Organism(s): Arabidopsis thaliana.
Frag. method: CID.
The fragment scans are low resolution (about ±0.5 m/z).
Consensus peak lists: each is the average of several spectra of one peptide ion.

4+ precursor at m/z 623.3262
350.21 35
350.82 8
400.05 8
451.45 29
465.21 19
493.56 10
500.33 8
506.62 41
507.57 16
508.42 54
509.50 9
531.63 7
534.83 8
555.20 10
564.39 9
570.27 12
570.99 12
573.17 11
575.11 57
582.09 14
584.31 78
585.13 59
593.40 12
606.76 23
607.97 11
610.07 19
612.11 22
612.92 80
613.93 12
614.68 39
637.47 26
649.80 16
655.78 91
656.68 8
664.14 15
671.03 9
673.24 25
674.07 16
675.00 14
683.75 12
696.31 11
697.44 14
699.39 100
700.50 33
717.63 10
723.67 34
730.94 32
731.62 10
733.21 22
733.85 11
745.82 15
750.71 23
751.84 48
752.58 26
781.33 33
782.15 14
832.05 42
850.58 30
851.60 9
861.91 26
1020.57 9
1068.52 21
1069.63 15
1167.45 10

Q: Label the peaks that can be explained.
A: y(1) 451.45, y(2) 508.42, y(3) 637.47, y(4) 750.71, y(11)(2+) 730.94, y(12)(2+) 781.33, y(13)(2+) 832.05, b(2) 493.56, b(4) 697.44, b(17)(2+) 1020.57, b(9)-H2O(2+) 612.92, y(2) M+1 509.50

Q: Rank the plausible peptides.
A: [+304.2054]-GMFGMTTDPAAVQELEGK[+304.2054] (99%)

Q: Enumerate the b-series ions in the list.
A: b2, b4 and b17.

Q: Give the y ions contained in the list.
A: y1, y2, y3, y4, y11, y12 and y13.

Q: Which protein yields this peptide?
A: Glutathione S-transferase F8, chloroplastic (GSTF8, Q96266), residues 172 to 189.